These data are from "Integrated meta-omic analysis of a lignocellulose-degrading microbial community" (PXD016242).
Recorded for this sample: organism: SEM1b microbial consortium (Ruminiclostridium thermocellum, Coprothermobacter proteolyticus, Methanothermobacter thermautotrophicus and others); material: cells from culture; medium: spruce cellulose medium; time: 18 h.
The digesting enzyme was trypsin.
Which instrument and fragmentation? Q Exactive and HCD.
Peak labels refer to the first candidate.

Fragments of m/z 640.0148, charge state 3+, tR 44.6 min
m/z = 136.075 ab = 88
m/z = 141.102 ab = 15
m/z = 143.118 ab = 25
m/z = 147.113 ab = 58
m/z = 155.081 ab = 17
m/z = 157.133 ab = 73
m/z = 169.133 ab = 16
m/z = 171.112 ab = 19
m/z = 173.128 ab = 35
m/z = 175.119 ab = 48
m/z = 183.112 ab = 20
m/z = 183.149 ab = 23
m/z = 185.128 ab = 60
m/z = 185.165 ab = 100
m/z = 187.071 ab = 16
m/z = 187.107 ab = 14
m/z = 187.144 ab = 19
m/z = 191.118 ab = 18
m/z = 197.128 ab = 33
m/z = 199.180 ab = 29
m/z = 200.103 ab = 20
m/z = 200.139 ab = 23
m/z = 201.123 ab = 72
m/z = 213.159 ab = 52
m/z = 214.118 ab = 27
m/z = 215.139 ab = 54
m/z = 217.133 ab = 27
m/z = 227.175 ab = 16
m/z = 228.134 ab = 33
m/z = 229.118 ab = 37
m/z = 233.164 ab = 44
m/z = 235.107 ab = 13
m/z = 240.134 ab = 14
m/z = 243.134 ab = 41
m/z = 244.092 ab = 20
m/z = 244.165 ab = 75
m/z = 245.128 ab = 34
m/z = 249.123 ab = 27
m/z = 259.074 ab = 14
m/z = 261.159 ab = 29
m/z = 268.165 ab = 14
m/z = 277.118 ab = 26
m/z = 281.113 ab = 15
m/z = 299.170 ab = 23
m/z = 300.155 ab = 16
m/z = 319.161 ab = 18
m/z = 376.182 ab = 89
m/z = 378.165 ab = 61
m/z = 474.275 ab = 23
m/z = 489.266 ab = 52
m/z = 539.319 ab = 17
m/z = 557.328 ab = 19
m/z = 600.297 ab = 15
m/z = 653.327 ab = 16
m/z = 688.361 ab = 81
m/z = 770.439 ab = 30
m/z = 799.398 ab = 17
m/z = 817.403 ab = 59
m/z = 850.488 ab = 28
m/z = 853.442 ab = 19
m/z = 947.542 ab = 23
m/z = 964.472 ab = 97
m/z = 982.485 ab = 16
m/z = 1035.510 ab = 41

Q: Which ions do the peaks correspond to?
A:
y1 +K: 147.113
y3 +GD: 319.161
y4 +G: 376.182
y5 +I: 489.266
y7 +AQ: 688.361
y8 +E: 817.403
y9 +F: 964.472
y10 +A: 1035.510
y17^2+: 853.442
b2 +VL: 213.159
b6: 557.328
b8 +VN: 770.439
y6-NH3: 600.297
y8-H2O: 799.398
b6-H2O: 539.319
a2: 185.165
internal-IGG: 228.134
internal-NLA: 299.170

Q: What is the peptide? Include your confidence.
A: VLGSSLVNLAFEAQIGGDK
Probability: 99%
Next best: nothing close

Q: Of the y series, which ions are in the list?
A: y1, y3, y4, y5, y7, y8, y9, y10 and y17.

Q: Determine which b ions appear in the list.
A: b2, b6 and b8.

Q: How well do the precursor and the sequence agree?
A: The calculated m/z equals 640.0142; accordingly, the error equals +1.0 ppm.